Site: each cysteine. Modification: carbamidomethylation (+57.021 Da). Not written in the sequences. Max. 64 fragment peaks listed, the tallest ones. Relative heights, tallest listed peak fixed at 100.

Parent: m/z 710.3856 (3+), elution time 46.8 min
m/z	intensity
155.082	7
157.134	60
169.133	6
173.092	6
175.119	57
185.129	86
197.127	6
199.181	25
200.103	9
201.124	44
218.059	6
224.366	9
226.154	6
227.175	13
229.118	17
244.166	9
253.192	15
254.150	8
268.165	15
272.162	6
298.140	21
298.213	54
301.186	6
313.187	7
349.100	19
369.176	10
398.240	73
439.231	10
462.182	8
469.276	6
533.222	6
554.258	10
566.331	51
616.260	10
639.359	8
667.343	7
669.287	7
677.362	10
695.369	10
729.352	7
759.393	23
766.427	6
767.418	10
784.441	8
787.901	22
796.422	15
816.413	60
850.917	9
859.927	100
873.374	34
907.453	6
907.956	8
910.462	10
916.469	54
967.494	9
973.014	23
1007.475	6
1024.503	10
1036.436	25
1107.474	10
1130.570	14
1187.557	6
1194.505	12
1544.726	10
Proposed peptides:
1. AIILSGGPSSVYAEGAPRLDR (90%)
Chemical formula: C93H153N27O30 | Calculated mass: 2128.1277 Da | Error: +3.4 ppm | Share of listed intensity explained: 59% | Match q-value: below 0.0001 | Source protein: GMP synthase [glutamine-hydrolyzing] (guaA, A0ABY6IA81) | Protein positions: 55-75 | Species: Streptomyces peucetius | Observed mass: 2128.135 Da | Residues the ladder does not order: A1-I2, P8-S9, S10-E14, G15-D20
Fragment ions: 175.119 [y1], 784.441 [y7], 667.343 [y12^2], 759.393 [y14^2], 787.901 [y15^2], 816.413 [y16^2], 859.927 [y17^2], 916.469 [y18^2], 973.014 [y19^2], 185.129 [b2], 298.213 [b3], 639.359 [y5-17], 766.427 [y7-18], 767.418 [y7-17], 967.494 [y9-17], 1130.570 [y10-17], 850.917 [y17-18^2], 907.956 [y18-17^2], 157.134 [a2], 155.082 [GP internal], 199.181 [II-28 internal], 201.124 [LS internal], 227.175 [II internal], 229.118 [LD internal]

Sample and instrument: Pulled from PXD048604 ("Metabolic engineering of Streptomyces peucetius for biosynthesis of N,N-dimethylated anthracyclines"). The sample was taken from Streptomyces peucetius subsp. caesius. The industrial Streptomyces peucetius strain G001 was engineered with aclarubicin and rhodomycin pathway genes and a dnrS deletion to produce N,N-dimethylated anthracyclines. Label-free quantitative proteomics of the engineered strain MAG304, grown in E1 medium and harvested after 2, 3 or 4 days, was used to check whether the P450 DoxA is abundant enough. Peptides were generated by digestion with trypsin. Data were collected with HCD fragmentation on Q Exactive HF.